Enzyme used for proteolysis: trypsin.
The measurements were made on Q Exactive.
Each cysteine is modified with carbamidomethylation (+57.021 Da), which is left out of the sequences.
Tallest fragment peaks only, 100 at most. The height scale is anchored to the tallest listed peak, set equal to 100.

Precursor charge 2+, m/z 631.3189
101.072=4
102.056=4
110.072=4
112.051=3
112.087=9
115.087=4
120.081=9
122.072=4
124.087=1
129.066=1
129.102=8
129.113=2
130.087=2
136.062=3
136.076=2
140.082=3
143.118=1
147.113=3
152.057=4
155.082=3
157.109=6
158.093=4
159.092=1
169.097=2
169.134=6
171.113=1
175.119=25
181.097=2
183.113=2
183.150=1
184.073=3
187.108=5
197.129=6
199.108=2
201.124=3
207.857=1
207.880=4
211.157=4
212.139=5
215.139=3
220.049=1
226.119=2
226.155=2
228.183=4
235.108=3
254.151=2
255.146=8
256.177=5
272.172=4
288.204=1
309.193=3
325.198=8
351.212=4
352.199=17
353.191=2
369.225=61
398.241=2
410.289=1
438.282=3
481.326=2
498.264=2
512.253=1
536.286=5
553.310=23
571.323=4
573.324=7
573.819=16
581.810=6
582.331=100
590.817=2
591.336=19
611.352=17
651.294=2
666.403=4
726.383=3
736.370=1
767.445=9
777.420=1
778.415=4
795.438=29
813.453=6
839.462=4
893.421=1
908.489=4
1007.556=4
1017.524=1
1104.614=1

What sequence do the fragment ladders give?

The precursor m/z of 631.3189 at charge 2+ translates to a neutral mass of 1260.623 Da.

With water plus a proton (19.018) as the starting point, the y ladder from the C-terminus reads:
y1 175.119: +156.101 = R
y2 272.172: +97.053 = P
y3 369.225: +97.053 = P
y4 498.264: +129.039 = E
y5 611.352: +113.088 = L/I
y6 726.383: +115.031 = D
y7 839.462: +113.079 = L/I
Last y -> MH+ (whole peptide): 422.17 = an unassigned stretch

The b-ion series, read from the N-terminus, with a start of 1.007 (one proton):
b2 256.177: +255.170 = possibly R + V (order not shown)
b ion 893.421: +637.244 = an unassigned stretch
Interval from the last b ion to the full peptide (MH+ less H2O): 350.20 = an unassigned stretch

Given the precursor mass, the b ion at 256.177 and the y ion at 839.462 break bonds that are 167.00 apart: S(+79.97)

Partial sequence: <gap 255.170>S(ph)LDLEPPR. L is written for L/I.

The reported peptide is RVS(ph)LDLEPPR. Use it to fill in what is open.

The gap of 255.170 is RV, calculated 255.170.
Whole peptide: calculated 1260.623 Da, measured 1260.623.

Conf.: 99%
Ion assignments: Imm-E at 102.056; Imm-R-NH3 at 112.087; a1 at 129.113; y1-H2O at 157.109; y1-NH3 at 158.093; y1 at 175.119; a2 at 228.183; y2-NH3 at 255.146; b2 at 256.177; y2 at 272.172; b3-H3PO4 at 325.198; y3-H2O at 351.212; y3-NH3 at 352.199; y3 at 369.225; b4-H3PO4 at 438.282; y4 at 498.264; b5-H3PO4 at 553.310; p-H3PO4^2 at 582.331; y5 at 611.352; y6 at 726.383; b7-H3PO4 at 795.438; y7 at 839.462; b7 at 893.421; y8-H3PO4 at 908.489; y9-H3PO4 at 1007.556